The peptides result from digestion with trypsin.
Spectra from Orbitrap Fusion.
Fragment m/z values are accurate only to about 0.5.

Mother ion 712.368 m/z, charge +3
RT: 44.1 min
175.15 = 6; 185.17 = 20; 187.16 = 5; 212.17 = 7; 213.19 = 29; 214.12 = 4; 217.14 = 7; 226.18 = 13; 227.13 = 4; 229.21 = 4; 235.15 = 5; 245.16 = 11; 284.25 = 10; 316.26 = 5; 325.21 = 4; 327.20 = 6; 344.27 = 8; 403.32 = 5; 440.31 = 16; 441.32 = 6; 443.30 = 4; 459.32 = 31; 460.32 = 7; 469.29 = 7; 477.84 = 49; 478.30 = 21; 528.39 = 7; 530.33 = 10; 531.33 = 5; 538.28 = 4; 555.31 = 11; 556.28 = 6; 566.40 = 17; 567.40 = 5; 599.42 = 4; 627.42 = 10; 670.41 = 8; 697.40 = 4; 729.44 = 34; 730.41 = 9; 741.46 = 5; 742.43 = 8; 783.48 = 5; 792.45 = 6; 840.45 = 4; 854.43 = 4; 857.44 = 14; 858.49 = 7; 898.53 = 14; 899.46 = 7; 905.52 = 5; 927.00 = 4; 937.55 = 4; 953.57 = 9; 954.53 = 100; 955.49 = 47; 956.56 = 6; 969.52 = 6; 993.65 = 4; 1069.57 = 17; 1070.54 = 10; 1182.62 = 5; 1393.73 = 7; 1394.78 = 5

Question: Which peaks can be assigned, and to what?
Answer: 175.15 [y1], 403.32 [y3], 566.40 [y4], 729.44 [y5], 857.44 [y6], 954.53 [y7], 1069.57 [y8], 1182.62 [y9], 1393.73 [y11], 697.40 [y11++], 213.19 [b2], 284.25 [b3], 528.39 [b5], 627.42 [b6], 742.43 [b7], 953.57 [b9], 840.45 [y6-NH3], 937.55 [y7-NH3], 185.17 [a2], 599.42 [a6], 567.40 [y4 isotope], 730.41 [y5 isotope], 858.49 [y6 isotope], 955.49 [y7 isotope], 1070.54 [y8 isotope], 1394.78 [y11 isotope]

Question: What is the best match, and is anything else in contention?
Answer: VLAPFVDPNLDPQYYVER [firm]

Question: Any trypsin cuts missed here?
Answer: No site was missed.

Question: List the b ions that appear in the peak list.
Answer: b2, b3, b5, b6, b7 and b9.

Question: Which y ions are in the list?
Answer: y1, y3, y4, y5, y6, y7, y8, y9 and y11.

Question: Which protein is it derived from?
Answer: Ig family protein (Nmar_0231, A9A2Z9), residues 355 to 372.